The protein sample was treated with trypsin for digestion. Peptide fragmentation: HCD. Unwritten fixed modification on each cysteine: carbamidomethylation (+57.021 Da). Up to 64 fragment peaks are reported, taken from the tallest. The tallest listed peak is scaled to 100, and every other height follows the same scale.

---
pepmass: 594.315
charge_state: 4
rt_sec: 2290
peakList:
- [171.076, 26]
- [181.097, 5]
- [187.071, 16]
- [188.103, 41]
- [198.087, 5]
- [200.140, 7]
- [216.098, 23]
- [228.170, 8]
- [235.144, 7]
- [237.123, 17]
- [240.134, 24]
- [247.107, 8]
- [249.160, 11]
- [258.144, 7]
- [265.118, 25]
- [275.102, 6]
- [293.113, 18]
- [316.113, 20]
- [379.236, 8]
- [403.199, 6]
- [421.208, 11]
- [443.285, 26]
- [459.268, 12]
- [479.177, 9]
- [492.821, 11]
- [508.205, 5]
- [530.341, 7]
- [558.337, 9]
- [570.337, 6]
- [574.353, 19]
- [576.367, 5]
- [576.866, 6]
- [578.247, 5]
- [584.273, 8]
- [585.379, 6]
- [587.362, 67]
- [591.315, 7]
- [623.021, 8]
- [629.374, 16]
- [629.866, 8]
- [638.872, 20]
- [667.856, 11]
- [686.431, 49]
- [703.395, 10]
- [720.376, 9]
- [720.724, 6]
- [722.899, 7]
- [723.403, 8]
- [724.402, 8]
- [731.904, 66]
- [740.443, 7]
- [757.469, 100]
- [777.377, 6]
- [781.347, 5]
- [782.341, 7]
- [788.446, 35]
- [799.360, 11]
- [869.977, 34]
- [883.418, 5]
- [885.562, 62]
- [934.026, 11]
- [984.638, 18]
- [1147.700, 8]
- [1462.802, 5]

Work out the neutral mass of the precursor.
2373.231 Da, found by subtracting 1.00728 from the m/z and multiplying the difference by 4.

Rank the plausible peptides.
- NTYEKYLGEEYVKAVGNLRK, probability 0.99

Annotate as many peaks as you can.
- 530.341: y4
- 587.362: y5
- 686.431: y6
- 757.469: y7
- 379.236: y7^2
- 885.562: y8
- 443.285: y8^2
- 984.638: y9
- 492.821: y9^2
- 1147.700: y10
- 574.353: y10^2
- 638.872: y11^2
- 703.395: y12^2
- 1462.802: y13
- 731.904: y13^2
- 788.446: y14^2
- 869.977: y15^2
- 934.026: y16^2
- 623.021: y16^3
- 216.098: b2
- 508.205: b4
- 799.360: b6
- 200.140: y3-17^2
- 570.337: y5-17
- 740.443: y7-17
- 629.866: y11-18^2
- 722.899: y13-18^2
- 198.087: b2-18
- 781.347: b6-18
- 782.341: b6-17
- 188.103: a2
- 187.071: internal-GE
- 228.170: internal-VK
- 237.123: internal-TY-28
- 240.134: internal-EK-18
- 247.107: internal-TY-18
- 258.144: internal-EK
- 265.118: internal-TY
- 275.102: internal-YE-18
- 293.113: internal-YE
- 316.113: internal-GEE
- 403.199: internal-YEK-18
- 421.208: internal-YEK
- 479.177: internal-GEEY
- 584.273: internal-YEKY
- 723.403: y13-18^2 M+1

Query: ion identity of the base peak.
At m/z 757.469: y7, corresponding to the last 7 residues (AVGNLRK), charge 1+.

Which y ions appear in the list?
y4, y5, y6, y7, y8, y9, y10, y11, y12, y13, y14, y15 and y16.